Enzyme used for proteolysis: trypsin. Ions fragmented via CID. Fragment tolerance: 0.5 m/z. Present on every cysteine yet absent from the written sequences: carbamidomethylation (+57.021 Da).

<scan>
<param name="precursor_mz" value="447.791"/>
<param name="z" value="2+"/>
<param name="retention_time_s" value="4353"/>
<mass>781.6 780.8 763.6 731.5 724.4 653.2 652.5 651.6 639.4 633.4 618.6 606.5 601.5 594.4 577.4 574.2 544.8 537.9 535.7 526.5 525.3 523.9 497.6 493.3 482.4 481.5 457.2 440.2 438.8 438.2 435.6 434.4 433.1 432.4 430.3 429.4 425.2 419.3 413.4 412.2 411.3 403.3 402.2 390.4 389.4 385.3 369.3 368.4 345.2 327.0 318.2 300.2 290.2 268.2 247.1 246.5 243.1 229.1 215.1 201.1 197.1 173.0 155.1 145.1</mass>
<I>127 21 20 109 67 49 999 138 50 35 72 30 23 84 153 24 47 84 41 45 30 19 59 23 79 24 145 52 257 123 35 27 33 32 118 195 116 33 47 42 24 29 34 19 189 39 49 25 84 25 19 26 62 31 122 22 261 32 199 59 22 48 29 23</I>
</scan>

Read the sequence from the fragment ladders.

The precursor sits at m/z 447.791 with charge 2+, so the neutral mass is 893.567 Da.

Start at 19.018 (water plus a proton) and follow the y series from the C-terminus:
y? 155.1: +136.1 = a gap that this step does not resolve
y? 268.2: +113.1 = L/I
y? 369.3: +101.1 = T
y? 482.4: +113.1 = L/I
y? 652.5: +170.1 = a gap that could be A + V, or G + L/I
y? 781.6: +129.1 = E
End of the y ladder to MH+: 113.0 = L/I

b fragments, read from the N-terminus, starting with one proton (1.007):
b2 243.1: +242.1 = a gap that could be E + L/I, or K/Q + N
b3 300.2: +57.1 = G
b4 413.4: +113.2 = L/I
b5 526.5: +113.1 = L/I
From: last b ion; to: whole peptide (MH+ - H2O); difference: 350.1 = a gap that this step does not resolve

Combined: LEGLLTL{136.1}. These steps give only the mass of each gap. Leu and Ile weigh the same, so both are written L.

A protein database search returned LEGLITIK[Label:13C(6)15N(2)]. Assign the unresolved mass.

K[Label:13C(6)15N(2)] weighs 136.109, for the gap of 136.1.
Whole peptide: calculated 893.568 Da, measured 893.567.

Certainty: 0.99
Fragment matches: 155.1 is y1; 215.1 is a2; 243.1 is b2; 268.2 is y2; 300.2 is b3; 369.3 is y3; 413.4 is b4; 438.8 is precursor-H2O++; 482.4 is y4; 526.5 is b5; 577.4 is y5-H2O; 652.5 is y6; 763.6 is y7-H2O; 781.6 is y7